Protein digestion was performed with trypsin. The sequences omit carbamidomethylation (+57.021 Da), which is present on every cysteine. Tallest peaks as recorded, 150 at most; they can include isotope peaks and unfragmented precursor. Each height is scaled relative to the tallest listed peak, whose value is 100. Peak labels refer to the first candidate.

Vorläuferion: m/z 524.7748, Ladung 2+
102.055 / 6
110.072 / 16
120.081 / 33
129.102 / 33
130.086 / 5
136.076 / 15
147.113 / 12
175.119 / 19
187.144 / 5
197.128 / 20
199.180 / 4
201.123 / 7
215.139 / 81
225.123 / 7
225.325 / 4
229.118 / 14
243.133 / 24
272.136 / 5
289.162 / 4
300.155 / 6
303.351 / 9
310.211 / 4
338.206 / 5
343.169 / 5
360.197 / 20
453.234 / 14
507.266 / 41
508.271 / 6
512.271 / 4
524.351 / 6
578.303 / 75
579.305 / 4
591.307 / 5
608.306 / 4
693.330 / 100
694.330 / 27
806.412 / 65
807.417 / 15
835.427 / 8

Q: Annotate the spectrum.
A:
m/z 175.12: y(1) +R
m/z 289.16: y(2) +N
m/z 360.20: y(3) +A
m/z 507.27: y(4) +F
m/z 578.30: y(5) +A
m/z 693.33: y(6) +D
m/z 806.41: y(7) +I
m/z 243.13: b(2) +EL
m/z 272.14: y(2)-NH3
m/z 343.17: y(3)-NH3
m/z 225.12: b(2)-H2O
m/z 338.21: b(3)-H2O
m/z 453.23: b(4)-H2O
m/z 102.06: a(1)
m/z 215.14: a(2)
m/z 201.12: internal ID-CO
m/z 229.12: internal ID
m/z 300.16: internal IDA
m/z 120.08: immonium F
m/z 508.27: y(4) isotope
m/z 579.31: y(5) isotope
m/z 694.33: y(6) isotope
m/z 807.42: y(7) isotope

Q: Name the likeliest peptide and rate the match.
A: ELIDAFANR (confidence 0.90); or ELLDAFANR (confidence 0.05)

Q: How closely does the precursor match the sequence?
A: m/z calculated: 524.7747. Resulting error: +0.1 ppm.

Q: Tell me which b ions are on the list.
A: b2.